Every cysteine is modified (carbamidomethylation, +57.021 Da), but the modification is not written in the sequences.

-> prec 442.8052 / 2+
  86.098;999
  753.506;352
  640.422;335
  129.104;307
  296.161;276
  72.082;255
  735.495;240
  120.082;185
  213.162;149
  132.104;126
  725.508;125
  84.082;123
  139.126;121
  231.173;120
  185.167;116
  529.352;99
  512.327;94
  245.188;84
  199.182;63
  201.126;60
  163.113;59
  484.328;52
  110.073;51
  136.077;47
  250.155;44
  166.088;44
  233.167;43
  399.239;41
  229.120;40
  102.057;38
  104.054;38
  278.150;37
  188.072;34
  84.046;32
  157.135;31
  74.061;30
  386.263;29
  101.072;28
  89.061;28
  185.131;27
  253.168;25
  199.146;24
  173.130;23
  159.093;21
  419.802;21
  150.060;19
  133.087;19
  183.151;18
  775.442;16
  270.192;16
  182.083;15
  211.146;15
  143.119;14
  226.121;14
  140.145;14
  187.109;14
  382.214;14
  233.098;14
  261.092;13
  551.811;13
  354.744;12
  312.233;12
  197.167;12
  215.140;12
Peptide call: LREIKLL
Match confidence: 0.98
Formula: C41H77N11O10
Precursor error: +11.7 ppm
Bond coverage: 5 of 6
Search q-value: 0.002
Cleavage: one end was not made by the enzyme
Residues the ladder does not order: R2-E3
Ions assigned: 84.046 = imm(E-H2O), 84.082 = imm(K-NH3), 86.098 = imm(L/I), 102.057 = imm(E), 132.104 = y1, 245.188 = y2, 253.168 = b2-NH3, 382.214 = b3-NH3, 386.263 = y6++, 399.239 = b3, 484.328 = a4, 512.327 = b4, 640.422 = b5, 725.508 = a6, 735.495 = b6-H2O, 753.506 = b6

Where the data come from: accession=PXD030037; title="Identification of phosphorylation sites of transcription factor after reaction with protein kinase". The biological material was derived from Malus domestica. Experimental condition: extract: in-gel chymotrypsin digest. Digest: chymotrypsin. For these measurements the instrument was Q Exactive.